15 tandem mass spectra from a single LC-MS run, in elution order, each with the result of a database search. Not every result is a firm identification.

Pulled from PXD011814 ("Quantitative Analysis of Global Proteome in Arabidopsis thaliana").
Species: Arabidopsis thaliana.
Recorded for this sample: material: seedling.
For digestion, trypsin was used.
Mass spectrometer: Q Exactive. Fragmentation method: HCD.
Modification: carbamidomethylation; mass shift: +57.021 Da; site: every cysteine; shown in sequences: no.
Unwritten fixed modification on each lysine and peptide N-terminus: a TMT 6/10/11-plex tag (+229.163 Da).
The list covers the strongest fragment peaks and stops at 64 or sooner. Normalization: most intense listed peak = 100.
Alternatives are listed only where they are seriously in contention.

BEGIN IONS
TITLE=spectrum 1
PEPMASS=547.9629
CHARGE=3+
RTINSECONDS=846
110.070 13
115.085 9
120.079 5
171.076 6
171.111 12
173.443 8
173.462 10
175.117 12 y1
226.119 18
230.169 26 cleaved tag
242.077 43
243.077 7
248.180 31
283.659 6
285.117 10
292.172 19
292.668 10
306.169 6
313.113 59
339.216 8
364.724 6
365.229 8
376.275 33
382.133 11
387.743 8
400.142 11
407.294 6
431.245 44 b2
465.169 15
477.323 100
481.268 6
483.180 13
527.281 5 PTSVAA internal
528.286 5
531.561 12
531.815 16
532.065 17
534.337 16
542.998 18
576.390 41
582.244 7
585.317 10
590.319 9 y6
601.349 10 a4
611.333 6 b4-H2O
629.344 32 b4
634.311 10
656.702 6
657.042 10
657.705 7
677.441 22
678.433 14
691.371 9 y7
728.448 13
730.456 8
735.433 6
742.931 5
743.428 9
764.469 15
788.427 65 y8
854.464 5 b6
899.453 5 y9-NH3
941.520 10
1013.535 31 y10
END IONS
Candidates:
  SNPTPQPTSVAASR | 90%
Modified residues: only the fixed ones
Share of listed intensity explained: 25%

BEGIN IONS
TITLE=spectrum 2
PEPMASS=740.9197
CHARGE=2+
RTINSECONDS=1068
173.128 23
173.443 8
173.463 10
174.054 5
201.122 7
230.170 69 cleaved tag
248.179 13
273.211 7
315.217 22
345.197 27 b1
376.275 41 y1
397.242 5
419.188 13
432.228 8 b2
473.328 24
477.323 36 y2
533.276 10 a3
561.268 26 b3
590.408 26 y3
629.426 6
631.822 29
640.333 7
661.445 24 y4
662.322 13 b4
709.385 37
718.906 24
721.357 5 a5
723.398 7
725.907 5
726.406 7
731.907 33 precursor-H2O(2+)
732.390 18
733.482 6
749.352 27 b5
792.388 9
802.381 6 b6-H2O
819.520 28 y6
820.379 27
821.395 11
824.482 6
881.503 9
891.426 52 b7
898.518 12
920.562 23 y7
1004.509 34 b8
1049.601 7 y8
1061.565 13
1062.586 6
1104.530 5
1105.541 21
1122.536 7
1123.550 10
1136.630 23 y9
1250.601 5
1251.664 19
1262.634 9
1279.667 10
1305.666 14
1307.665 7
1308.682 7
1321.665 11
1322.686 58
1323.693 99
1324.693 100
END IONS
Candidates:
  DSETSAALTK | 99%
Modified residues: only the fixed ones
Share of listed intensity explained: 41%

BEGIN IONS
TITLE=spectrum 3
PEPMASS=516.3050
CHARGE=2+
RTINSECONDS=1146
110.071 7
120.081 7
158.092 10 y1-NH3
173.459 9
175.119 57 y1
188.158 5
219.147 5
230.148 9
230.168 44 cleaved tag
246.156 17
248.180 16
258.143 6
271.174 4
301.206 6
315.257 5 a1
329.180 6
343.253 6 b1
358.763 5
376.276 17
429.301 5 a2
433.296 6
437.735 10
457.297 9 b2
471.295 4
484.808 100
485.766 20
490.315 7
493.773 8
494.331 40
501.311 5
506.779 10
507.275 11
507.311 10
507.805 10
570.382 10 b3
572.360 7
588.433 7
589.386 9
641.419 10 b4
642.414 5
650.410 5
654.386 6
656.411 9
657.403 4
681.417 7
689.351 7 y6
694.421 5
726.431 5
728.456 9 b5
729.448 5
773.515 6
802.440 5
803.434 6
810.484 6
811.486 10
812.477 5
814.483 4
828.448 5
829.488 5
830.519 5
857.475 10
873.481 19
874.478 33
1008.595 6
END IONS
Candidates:
  LNLASER | 95%
Modified residues: only the fixed ones
Share of listed intensity explained: 24%

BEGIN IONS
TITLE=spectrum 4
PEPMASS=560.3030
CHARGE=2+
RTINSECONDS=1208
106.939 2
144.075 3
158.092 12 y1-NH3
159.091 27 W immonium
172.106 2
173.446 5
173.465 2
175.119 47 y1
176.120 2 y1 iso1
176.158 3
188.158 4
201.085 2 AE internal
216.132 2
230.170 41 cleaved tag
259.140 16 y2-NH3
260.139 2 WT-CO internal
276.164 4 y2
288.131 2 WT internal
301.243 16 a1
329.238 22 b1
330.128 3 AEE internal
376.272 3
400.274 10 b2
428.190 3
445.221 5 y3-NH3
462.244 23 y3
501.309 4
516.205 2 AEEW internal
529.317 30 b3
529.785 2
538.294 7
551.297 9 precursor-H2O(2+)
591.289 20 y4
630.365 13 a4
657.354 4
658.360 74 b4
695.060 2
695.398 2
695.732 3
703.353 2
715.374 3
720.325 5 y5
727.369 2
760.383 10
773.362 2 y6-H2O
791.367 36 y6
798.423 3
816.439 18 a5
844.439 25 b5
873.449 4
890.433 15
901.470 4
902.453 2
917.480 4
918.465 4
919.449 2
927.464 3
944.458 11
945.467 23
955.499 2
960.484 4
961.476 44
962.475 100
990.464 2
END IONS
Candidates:
  VAEEWTR | 99%
Modified residues: only the fixed ones
Share of listed intensity explained: 61%

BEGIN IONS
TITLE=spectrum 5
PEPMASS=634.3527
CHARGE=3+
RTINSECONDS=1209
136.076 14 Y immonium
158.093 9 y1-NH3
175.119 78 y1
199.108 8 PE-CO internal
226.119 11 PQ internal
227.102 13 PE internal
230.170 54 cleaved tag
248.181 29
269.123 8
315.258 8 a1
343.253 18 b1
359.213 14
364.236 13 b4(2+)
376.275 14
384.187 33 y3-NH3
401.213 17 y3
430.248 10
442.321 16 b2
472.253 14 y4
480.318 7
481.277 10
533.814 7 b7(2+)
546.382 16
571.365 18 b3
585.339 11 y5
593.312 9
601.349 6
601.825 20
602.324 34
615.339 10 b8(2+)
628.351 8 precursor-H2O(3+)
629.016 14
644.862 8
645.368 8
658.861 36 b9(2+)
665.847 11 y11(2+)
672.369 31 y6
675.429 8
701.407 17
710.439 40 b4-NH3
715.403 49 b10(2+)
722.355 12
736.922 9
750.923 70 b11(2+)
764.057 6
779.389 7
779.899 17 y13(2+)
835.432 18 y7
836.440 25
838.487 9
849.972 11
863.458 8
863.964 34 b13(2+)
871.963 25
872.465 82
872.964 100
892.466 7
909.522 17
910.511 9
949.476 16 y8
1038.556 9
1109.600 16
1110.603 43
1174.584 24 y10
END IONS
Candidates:
  LVERPQNYSLAPER | 99%
Modified residues: only the fixed ones
Share of listed intensity explained: 53%

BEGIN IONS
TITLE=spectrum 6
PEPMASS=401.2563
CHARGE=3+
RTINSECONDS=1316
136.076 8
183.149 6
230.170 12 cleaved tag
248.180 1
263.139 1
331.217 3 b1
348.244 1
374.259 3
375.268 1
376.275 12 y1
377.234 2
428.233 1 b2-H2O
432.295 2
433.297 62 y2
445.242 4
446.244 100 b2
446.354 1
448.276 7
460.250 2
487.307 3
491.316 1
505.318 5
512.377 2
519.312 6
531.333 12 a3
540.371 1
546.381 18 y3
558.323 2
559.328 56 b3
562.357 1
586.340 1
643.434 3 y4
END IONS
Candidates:
  TDLPIGK | 98%
Modified residues: only the fixed ones
Share of listed intensity explained: 82%

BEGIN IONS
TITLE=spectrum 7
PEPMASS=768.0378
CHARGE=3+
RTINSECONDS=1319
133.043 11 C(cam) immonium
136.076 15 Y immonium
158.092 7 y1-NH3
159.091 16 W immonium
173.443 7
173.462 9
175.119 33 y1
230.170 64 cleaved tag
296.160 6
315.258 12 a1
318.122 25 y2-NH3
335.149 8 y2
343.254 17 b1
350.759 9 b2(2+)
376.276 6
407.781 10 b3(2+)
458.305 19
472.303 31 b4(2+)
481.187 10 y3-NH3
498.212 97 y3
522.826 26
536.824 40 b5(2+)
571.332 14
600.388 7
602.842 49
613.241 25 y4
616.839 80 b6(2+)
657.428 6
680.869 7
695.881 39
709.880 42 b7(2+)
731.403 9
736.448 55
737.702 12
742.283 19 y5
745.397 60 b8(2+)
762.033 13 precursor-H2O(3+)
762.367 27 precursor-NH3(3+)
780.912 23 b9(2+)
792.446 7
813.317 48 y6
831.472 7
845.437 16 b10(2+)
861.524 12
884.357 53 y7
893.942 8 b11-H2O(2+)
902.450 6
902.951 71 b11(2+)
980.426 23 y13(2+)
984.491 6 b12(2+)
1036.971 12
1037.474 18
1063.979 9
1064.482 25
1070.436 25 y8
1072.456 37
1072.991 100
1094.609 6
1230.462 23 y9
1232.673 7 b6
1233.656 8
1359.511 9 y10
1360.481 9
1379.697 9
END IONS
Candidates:
  IKNEECWAAEDYCR | 99%
Modified residues: only the fixed ones
Share of listed intensity explained: 65%

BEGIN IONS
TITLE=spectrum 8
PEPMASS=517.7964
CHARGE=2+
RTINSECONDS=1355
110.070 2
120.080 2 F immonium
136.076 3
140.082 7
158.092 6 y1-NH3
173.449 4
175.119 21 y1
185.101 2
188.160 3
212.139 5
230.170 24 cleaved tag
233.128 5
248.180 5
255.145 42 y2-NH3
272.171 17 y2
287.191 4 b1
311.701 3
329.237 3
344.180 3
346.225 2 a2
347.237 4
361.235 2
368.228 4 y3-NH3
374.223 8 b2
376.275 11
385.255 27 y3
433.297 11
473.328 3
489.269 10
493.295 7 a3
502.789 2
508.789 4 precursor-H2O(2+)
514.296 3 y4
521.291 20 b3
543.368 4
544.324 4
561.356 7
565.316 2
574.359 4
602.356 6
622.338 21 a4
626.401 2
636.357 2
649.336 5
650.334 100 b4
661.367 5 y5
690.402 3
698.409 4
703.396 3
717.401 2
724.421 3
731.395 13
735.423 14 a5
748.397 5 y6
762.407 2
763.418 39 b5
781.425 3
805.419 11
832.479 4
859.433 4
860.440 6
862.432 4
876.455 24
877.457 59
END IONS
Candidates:
  GSFELPR | 99%
Modified residues: only the fixed ones
Share of listed intensity explained: 58%

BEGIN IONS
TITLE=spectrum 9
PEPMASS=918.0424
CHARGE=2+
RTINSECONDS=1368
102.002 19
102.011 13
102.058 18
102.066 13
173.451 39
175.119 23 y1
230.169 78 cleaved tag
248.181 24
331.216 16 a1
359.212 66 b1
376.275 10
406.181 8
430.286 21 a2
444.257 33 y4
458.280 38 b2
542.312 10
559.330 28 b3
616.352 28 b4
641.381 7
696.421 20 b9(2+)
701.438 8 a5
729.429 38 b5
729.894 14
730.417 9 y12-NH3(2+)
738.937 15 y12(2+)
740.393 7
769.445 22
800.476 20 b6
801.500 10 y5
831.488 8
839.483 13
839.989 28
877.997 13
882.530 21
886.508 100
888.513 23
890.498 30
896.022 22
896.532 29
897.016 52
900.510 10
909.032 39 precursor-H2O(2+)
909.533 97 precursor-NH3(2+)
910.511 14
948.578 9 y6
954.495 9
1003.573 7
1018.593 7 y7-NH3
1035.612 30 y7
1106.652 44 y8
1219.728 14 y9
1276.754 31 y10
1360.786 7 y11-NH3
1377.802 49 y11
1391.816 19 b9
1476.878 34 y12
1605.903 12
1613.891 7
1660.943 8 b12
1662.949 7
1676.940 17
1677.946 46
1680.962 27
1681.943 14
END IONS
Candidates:
  EVTGIASFKPATR | 99%
Modified residues: only the fixed ones
Share of listed intensity explained: 54%

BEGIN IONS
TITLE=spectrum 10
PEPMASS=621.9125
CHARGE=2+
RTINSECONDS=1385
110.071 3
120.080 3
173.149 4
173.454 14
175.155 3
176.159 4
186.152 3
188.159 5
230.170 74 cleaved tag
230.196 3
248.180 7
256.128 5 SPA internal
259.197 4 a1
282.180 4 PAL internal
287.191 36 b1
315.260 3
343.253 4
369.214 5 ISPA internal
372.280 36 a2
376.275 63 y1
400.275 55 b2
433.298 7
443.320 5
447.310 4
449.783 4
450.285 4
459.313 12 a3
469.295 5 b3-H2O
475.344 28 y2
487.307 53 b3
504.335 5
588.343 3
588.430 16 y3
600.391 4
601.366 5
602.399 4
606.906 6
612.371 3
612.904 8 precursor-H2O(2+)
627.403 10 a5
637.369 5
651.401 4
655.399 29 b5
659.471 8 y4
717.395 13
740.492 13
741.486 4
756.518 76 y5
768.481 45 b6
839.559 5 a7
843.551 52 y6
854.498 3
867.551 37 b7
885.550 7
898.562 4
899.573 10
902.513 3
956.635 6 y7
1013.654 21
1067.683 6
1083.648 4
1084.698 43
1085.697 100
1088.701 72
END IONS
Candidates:
  GISPALVK | 99%
Modified residues: only the fixed ones
Share of listed intensity explained: 61%

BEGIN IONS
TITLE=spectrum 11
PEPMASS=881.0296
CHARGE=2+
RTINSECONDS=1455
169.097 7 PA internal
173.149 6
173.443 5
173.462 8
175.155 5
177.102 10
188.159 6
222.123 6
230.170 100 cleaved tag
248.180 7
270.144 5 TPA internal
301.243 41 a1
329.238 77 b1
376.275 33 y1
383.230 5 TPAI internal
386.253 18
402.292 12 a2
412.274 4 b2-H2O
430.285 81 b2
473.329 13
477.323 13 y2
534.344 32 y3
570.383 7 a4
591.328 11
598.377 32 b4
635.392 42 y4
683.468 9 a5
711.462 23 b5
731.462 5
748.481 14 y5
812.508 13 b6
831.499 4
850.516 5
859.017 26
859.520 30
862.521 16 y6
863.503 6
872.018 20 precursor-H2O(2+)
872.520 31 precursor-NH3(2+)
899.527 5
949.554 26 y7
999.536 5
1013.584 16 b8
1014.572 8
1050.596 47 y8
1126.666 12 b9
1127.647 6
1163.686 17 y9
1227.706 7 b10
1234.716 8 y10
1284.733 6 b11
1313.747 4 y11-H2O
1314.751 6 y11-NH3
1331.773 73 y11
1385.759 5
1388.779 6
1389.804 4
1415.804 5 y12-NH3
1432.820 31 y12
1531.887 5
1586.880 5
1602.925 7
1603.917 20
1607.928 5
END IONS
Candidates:
  VTPAITSNLTGTK | 99%
Modified residues: only the fixed ones
Share of listed intensity explained: 78%

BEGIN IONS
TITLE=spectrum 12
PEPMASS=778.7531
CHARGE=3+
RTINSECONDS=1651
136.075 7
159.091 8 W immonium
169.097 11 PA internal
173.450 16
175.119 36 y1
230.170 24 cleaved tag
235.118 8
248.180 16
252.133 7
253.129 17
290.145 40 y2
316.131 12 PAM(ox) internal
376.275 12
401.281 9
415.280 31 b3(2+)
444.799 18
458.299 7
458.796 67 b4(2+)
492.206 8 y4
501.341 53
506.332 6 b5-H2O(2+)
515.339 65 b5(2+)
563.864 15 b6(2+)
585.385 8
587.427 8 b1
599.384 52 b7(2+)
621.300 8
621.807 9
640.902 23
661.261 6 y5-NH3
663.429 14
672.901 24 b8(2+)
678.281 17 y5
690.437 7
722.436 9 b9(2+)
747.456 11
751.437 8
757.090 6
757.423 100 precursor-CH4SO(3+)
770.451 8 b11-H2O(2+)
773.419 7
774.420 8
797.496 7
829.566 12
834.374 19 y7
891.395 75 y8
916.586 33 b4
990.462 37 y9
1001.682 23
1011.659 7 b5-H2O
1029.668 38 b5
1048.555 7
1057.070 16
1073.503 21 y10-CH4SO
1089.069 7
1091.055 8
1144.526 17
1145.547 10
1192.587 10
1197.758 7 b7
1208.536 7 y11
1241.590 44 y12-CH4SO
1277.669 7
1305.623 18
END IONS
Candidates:
  KLESLPAM(ox)VGGVWSDDR | 99%
Modified residues: oxidation on M8
Share of listed intensity explained: 66%

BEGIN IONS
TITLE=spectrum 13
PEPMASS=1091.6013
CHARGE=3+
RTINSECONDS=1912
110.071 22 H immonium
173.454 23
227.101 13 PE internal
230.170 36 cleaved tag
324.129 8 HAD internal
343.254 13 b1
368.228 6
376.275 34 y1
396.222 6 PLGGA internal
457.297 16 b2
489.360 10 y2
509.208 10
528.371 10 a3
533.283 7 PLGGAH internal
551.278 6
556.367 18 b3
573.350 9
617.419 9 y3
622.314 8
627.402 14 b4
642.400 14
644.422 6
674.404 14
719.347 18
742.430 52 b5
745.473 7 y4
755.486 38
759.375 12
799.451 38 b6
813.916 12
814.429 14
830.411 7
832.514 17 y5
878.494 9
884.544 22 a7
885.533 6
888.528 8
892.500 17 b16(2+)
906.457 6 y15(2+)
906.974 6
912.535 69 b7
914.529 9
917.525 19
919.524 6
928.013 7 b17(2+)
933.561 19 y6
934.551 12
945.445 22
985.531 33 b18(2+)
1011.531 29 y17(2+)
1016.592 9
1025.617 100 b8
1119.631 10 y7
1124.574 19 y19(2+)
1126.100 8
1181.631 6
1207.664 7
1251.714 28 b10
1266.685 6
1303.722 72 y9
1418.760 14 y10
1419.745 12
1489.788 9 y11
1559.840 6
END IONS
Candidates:
  LNVADGIIPEPLGGAHADPSWTSQQIK | 90%
Modified residues: only the fixed ones
Share of listed intensity explained: 69%

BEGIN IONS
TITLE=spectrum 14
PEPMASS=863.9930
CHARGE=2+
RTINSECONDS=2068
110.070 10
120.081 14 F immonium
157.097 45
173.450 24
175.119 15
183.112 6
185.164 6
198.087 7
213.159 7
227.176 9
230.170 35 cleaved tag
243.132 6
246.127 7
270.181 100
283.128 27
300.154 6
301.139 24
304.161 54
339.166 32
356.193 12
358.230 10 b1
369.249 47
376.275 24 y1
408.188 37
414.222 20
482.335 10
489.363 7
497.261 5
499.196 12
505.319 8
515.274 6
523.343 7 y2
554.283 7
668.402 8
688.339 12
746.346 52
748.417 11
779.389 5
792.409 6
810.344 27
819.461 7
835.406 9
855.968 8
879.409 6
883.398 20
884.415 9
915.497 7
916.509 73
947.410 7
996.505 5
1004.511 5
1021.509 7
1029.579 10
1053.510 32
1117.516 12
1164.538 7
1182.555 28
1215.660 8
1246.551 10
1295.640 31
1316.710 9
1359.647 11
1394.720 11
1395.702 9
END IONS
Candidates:
  QIQELESFFK | 55%
  QSRFM(ox)KTQAR | 5%
More than one sequence is compatible with the scan.

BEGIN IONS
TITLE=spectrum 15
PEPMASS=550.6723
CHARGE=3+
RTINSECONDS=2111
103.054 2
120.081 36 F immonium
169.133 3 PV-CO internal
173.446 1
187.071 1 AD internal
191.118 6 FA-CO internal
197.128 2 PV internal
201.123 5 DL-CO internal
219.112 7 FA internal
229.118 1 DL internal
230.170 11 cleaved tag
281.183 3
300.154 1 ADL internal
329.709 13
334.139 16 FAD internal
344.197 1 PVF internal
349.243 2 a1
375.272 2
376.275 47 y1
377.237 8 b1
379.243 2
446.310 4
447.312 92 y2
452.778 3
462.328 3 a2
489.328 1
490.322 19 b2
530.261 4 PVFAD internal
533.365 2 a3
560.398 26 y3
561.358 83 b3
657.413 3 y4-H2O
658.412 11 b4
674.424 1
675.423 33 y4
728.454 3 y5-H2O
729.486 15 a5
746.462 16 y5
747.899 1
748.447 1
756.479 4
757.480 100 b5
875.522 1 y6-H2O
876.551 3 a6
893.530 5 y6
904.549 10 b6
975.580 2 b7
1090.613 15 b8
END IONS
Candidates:
  FIAPVFADLAK | 99%
Modified residues: only the fixed ones
Share of listed intensity explained: 94%